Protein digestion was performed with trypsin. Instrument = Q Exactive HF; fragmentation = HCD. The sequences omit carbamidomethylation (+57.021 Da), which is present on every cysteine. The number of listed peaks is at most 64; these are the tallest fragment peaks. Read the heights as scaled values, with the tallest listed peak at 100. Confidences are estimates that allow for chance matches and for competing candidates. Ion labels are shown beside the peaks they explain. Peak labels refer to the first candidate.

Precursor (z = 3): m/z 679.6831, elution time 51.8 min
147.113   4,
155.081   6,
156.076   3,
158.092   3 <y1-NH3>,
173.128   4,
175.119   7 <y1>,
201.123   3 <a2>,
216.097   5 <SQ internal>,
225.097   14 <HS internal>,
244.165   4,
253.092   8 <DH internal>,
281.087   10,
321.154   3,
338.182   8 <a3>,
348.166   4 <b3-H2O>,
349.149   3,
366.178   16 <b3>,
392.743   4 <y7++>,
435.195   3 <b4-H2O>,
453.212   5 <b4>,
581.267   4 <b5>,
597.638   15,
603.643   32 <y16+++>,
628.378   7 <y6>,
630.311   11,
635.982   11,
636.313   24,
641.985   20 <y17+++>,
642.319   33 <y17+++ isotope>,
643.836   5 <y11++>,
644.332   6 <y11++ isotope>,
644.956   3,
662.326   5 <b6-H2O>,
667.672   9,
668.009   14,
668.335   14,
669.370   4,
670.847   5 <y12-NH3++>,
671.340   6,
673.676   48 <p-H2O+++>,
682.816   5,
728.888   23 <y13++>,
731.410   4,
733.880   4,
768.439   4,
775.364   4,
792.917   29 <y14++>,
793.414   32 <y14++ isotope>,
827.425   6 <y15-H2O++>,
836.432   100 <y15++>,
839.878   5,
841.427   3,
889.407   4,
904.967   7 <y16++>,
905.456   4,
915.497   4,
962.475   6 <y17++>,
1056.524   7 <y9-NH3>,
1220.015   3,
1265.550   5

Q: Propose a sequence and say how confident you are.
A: IDHSQVANVCERPSVVAR [secure, 99%]